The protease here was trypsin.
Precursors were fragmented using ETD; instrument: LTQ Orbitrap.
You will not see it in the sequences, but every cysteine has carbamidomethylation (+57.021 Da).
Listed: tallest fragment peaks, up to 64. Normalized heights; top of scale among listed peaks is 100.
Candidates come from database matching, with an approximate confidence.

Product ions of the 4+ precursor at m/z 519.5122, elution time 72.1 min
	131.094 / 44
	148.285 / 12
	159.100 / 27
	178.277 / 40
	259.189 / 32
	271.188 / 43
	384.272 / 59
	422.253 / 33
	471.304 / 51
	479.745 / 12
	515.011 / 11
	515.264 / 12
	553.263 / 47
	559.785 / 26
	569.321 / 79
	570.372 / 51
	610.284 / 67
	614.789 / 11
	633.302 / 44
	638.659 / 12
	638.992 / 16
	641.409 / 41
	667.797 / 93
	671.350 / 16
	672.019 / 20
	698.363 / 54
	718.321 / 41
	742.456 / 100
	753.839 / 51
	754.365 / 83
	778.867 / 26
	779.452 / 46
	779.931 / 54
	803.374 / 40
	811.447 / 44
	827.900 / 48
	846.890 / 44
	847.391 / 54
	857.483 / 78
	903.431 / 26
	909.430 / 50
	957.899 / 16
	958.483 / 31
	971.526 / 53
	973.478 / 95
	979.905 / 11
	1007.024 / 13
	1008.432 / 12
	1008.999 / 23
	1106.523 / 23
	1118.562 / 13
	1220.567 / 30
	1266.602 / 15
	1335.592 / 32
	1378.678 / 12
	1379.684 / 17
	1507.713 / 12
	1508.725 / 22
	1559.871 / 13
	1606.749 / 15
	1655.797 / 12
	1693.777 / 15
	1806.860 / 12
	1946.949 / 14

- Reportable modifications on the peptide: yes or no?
  Yep: oxidation on M10 and oxidation on M11.

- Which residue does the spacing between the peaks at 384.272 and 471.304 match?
  Observed 87.032, residue mass 87.032, matched to serine (S).

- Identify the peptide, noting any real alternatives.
  1) RPLSVATDNM[Oxidation]M[Oxidation]LEFYKK, 0.99

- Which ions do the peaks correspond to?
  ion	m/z
z1	131.094
z2	259.189
c2	271.188
c3	384.272
z3	422.253
c4	471.304
z7 2+	479.745
z8 2+	553.263
c10 2+	559.785
z4	569.321
c5	570.372
z9 2+	610.284
c11 2+	633.302
c6	641.409
z10 2+	667.797
z5	698.363
z11 2+	718.321
c7	742.456
z12 2+	753.839
c13 2+	754.365
z13 2+	803.374
z6	811.447
c14 2+	827.900
z14 2+	846.890
z14 2+ iso1	847.391
c8	857.483
z15 2+	903.431
c15 2+	909.430
z7	958.483
c9	971.526
c16 2+	973.478
z8+H	1106.523
c10	1118.562
z9+H	1220.567
z10+H	1335.592
c12	1378.678
c12 iso1	1379.684
c13	1507.713
z13+H	1606.749
z14+H	1693.777
z15+H	1806.860

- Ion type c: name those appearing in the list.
  c2, c3, c4, c5, c6, c7, c8, c9, c10, c11, c12, c13, c14, c15 and c16.

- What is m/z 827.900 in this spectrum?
  mz=827.900; ion=c14 2+; description=the first 14 residues (RPLSVATDNMMLEF), charge 2+

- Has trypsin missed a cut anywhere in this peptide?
  The number of missed sites is 1: after K16.